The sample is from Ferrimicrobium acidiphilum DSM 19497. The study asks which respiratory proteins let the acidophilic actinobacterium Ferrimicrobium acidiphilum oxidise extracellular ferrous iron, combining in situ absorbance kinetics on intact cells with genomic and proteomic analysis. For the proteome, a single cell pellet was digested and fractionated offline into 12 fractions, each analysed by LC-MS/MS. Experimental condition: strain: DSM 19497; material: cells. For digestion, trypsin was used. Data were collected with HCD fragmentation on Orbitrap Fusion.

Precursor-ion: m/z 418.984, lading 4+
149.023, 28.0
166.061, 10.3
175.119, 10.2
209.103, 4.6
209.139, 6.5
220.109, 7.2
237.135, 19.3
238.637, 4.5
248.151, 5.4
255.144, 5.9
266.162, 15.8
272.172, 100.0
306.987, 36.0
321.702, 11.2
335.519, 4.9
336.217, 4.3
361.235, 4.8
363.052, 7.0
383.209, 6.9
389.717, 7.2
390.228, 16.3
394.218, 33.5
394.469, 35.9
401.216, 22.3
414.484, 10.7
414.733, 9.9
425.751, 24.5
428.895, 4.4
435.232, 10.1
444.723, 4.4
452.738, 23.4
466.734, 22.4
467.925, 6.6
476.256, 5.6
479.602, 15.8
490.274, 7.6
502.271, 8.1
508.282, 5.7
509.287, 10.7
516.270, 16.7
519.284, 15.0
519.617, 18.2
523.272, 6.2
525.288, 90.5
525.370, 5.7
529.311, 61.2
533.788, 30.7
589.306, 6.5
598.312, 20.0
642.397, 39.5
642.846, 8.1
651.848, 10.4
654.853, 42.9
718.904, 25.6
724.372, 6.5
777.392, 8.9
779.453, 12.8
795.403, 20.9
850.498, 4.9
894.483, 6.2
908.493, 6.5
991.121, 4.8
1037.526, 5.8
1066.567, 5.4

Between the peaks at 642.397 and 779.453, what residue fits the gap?
The gap amounts to 137.056; the matching residue is histidine (H) at residue mass 137.059.

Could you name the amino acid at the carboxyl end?
The residue is arginine (R).

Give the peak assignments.
272.172 (y2), 525.288 (y13³⁺), 529.311 (y4), 654.853 (y11²⁺), 642.397 (y5), 394.469 (y13⁴⁺+i), 394.218 (y13⁴⁺), 533.788 (y9²⁺), 718.904 (y12²⁺), 425.751 (y7²⁺), 401.216 (y3), 598.312 (y10²⁺), 237.135 (b2), 516.270 (b9²⁺), 390.228 (y6²⁺), 479.602 (y12³⁺), 266.162 (internal-HK), 779.453 (y6), 321.702 (y5²⁺), 414.484 (precursor-H2O⁴⁺), 175.119 (y1), 414.733 (precursor-NH3⁴⁺), 490.274 (y8²⁺), 383.209 (y3-H2O), 467.925 (b12³⁺), 209.139 (a2), 589.306 (y10-H2O²⁺), 894.483 (b8), 255.144 (y2-NH3), 1066.567 (y9), 850.498 (y7), 209.103 (internal-AH)

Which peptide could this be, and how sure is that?
VHKLESEAHLKEPR
Confidence: 0.99